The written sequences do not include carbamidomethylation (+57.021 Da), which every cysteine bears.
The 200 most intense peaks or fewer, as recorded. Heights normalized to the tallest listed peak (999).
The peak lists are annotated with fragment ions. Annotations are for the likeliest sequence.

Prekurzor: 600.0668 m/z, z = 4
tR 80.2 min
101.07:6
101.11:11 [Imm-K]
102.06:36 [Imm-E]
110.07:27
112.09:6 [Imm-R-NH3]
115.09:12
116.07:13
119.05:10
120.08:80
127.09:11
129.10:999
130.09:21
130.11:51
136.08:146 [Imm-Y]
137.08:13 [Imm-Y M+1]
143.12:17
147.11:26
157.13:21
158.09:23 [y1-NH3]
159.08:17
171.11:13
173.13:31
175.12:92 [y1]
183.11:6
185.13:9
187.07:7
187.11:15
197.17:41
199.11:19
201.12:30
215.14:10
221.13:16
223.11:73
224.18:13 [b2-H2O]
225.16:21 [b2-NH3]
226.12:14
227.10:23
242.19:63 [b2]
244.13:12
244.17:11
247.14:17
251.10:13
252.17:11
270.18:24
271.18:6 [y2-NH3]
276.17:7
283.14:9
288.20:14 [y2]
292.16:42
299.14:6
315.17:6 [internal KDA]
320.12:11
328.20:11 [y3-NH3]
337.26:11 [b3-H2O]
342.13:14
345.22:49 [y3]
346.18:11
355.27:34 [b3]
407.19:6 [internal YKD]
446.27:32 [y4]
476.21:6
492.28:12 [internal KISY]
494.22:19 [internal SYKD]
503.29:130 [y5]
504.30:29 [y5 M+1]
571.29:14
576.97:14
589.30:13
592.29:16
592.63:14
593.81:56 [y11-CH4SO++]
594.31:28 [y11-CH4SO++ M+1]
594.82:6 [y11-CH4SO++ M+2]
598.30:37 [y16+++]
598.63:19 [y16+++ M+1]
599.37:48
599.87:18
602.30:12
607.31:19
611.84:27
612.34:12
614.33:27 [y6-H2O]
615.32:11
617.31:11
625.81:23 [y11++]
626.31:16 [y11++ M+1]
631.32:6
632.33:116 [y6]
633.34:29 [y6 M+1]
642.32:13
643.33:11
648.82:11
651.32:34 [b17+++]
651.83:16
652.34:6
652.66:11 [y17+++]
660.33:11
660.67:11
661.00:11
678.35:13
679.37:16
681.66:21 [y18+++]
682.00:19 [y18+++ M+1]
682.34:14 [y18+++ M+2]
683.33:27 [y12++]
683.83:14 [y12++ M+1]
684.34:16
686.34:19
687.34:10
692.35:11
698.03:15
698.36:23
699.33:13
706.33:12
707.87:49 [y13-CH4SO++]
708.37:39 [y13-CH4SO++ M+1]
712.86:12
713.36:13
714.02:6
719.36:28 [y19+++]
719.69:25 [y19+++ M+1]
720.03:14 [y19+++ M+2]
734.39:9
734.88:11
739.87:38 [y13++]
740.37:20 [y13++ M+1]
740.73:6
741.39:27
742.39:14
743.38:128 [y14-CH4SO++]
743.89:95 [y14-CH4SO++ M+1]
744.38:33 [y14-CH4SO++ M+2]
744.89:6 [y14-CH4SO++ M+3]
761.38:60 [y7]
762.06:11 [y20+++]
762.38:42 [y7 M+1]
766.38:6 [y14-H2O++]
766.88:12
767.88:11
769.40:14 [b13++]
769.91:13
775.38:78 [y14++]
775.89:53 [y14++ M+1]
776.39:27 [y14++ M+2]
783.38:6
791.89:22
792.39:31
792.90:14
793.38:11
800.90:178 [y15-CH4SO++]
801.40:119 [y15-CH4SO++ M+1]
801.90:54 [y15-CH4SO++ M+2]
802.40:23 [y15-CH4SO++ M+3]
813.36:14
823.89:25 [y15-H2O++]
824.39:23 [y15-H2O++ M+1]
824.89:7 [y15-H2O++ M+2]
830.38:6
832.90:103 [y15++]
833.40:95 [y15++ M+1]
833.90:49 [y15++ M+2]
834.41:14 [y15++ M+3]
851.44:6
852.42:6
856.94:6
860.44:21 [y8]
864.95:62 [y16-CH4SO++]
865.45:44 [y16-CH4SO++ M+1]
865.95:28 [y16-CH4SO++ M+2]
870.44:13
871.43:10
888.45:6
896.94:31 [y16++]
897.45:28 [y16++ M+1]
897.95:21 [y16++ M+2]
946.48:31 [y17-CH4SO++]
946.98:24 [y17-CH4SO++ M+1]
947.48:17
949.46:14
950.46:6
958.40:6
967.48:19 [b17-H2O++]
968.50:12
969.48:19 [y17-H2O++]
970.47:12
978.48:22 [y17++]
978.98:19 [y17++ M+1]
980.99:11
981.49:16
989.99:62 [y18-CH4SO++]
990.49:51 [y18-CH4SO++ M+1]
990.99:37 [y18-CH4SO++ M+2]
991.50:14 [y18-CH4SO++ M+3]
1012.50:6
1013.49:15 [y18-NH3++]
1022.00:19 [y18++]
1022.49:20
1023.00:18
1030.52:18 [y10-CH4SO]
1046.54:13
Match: LKISYKDALDRSM(ox)VEEGTGLR (very strong, 99%)
Modifications: oxidation on M13
Chemical formula: C102H173N29O35S
Precursor error: +0.5 ppm
Intensity explained: 55%
Protein's organism: Homo sapiens

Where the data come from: Species of origin: Homo sapiens. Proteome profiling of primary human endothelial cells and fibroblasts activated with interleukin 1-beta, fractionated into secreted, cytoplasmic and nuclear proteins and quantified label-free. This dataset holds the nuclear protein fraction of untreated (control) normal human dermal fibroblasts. Conditions of this sample: material: primary fibroblasts; treatment: untreated control; extract: nuclear protein fraction; method: LC-MS/MS Q Exactive, data-dependent, label-free. Protein digestion was performed with trypsin. Precursor fragmentation: HCD.